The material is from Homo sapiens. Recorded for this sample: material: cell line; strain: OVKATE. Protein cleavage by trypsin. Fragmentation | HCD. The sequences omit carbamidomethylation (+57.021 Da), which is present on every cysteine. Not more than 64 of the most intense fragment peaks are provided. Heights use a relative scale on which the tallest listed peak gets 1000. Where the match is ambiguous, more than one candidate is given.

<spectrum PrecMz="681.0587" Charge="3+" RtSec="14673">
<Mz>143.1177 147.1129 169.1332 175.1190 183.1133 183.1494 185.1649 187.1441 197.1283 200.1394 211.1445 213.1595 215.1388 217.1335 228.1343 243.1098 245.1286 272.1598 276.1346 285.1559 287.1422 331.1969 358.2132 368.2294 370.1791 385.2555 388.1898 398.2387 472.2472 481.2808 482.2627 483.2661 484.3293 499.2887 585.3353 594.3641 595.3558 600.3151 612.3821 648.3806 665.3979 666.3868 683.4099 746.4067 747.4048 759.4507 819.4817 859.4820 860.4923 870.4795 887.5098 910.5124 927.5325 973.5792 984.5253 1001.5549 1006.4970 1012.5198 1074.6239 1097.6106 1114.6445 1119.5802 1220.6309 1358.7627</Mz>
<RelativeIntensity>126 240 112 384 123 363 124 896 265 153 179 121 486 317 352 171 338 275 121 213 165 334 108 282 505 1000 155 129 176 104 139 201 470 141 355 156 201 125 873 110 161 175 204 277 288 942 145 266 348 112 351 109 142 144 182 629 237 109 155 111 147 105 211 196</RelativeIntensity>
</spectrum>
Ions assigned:
y1	175.12
y3	385.26
y4	484.33
y6	759.45
y7	887.51
y8	1001.55
y9	1114.64
y11	1358.76
b2	215.14
b3	272.16
b5	499.29
b6	612.38
b7	683.41
b9	927.53
y3-17	368.23
y7-17	870.48
y8-17	984.53
y9-17	1097.61
b2-18	197.13
b5-18	481.28
b5-17	482.26
b6-18	594.36
b6-17	595.36
b7-18	665.40
b7-17	666.39
b9-17	910.51
a2	187.14
int PI-28	183.15
int LN-28	200.14
int PI	211.14
int PF-28	217.13
int LN	228.13
int NQ	243.11
int PF	245.13
int QF	276.13
int GLN	285.16
int PFI	358.21
int LGLN	398.24
int PFINQ	600.32
Best candidate: TLGLNIAPFINQFQVPIR
Posterior probability: 99%
Modified residues: none
Elemental formula: C96H153N25O24
Precursor mass error: +1.1 ppm
Source protein: Protein arginine N-methyltransferase 9 (PRMT9, Q6P2P2)